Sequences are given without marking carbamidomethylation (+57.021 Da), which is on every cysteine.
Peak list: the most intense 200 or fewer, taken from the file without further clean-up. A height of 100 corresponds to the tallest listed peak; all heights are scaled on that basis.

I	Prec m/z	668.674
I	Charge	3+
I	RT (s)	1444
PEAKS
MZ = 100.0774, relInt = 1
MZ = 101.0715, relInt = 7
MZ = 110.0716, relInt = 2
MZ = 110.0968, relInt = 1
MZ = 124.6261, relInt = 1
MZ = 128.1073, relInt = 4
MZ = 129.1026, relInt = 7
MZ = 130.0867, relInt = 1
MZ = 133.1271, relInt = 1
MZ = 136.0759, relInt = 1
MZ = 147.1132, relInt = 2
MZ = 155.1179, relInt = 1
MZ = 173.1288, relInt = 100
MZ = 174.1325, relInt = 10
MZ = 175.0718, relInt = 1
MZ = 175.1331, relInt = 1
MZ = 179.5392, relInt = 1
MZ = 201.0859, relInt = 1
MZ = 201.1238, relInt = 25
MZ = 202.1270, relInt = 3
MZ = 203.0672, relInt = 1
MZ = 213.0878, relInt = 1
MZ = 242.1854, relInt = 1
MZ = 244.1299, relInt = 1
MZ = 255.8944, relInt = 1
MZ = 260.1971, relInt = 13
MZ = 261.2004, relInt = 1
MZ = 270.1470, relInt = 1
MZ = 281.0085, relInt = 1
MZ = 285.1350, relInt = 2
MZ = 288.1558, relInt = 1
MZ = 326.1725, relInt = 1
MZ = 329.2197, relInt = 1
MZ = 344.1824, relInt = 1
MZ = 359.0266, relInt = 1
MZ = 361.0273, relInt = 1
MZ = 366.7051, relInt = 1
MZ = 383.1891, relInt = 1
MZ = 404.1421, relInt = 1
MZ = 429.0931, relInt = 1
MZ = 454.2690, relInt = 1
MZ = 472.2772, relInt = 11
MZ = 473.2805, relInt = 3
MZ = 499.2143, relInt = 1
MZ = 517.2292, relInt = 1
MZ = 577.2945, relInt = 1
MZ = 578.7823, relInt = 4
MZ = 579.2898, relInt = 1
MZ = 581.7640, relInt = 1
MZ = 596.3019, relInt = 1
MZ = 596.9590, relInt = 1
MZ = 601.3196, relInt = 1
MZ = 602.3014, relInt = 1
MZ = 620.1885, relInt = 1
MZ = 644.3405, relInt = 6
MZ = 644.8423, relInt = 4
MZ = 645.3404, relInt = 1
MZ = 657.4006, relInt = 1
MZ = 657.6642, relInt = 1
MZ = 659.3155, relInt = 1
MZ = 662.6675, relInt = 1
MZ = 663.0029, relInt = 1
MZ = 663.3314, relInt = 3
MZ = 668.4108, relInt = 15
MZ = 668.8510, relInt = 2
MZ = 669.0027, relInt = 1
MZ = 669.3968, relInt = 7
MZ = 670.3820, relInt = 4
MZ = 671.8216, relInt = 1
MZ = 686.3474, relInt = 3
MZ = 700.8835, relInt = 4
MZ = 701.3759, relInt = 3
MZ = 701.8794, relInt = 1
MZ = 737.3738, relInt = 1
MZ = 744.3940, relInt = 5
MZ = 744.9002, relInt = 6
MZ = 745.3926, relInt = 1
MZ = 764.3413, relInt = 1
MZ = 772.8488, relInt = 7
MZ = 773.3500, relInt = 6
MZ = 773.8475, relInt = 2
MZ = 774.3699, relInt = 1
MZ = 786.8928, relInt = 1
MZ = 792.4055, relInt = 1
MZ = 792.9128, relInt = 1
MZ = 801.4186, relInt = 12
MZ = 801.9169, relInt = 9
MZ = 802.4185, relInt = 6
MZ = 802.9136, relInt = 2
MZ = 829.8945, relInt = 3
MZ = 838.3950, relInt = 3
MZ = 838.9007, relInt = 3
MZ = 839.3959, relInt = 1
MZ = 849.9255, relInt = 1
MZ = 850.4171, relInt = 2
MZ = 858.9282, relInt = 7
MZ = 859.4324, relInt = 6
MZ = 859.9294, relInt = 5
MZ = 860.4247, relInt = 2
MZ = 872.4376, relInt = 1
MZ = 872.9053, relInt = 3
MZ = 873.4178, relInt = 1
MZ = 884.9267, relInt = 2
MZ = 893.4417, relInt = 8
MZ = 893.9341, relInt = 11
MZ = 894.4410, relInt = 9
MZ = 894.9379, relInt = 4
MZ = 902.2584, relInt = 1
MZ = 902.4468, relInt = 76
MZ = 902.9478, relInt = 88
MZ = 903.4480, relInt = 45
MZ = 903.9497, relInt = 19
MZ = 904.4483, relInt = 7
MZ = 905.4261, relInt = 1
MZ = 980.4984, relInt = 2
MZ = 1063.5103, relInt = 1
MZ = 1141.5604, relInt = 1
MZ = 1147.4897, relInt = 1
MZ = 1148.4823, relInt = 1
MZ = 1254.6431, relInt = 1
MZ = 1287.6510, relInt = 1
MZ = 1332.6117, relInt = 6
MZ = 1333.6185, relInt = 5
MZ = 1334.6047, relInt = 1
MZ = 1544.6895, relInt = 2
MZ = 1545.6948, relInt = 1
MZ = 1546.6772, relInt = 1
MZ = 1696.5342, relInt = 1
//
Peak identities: 147.1132 y1+, 260.1971 y2+, 472.2772 y4+, 657.4006 y6+, 644.3405 y12++, 700.8835 y13++, 744.3940 y14++, 801.4186 y15++, 858.9282 y16++, 902.4468 y17++, 201.1238 b2+, 288.1558 b3+, 517.2292 b5+, 872.9053 b17++, 129.1026 y1-H2O+, 130.0867 y1-NH3+, 242.1854 y2-H2O+, 454.2690 y4-H2O+, 792.4055 y15-H2O++, 849.9255 y16-H2O++, 850.4171 y16-NH3++, 893.4417 y17-H2O++, 893.9341 y17-NH3++, 270.1470 b3-H2O+, 499.2143 b5-H2O+, 173.1288 a2+, 662.6675 precursor-H2O+++, 175.0718 internal SD-CO, 203.0672 internal SD, 213.0878 internal PD, 326.1725 internal PDL, 404.1421 internal SDNS, 174.1325 a2+ iso1, 202.1270 b2+ iso1, 261.2004 y2+ iso1, 473.2805 y4+ iso1, 644.8423 y12++ iso1, 645.3404 y12++ iso2, 663.0029 precursor-H2O+++ iso1, 663.3314 precursor-H2O+++ iso2, 744.9002 y14++ iso1, 792.9128 y15-H2O++ iso1, 801.9169 y15++ iso1, 802.4185 y15++ iso2, 802.9136 y15++ iso3, 859.4324 y16++ iso1, 859.9294 y16++ iso2, 860.4247 y16++ iso3, 894.4410 y17-NH3++ iso1, 894.9379 y17-NH3++ iso2, 902.9478 y17++ iso1, 903.4480 y17++ iso2, 903.9497 y17++ iso3
Best match: TVSDNSLSNSRGEGKPDLK
Assignment confidence: 99%
PTMs: none
Explained intensity: 79%
Backbone bonds with an ion: 10 of 18
From protein: Formin-binding protein 1 (FNBP1, Q96RU3)
Protein's organism: Homo sapiens
Neutral mass: 2003.000 Da

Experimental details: Source organism: Homo sapiens. Experimental condition: extract: whole proteome; method: triplex SILAC (light/medium/heavy), basic reversed-phase fractionation, Q Exactive; silac mix: light DMSO, medium lenalidomide 1 uM, heavy lenalidomide 10 uM; fraction: 12. The digesting enzyme was trypsin. Fragmentation by HCD.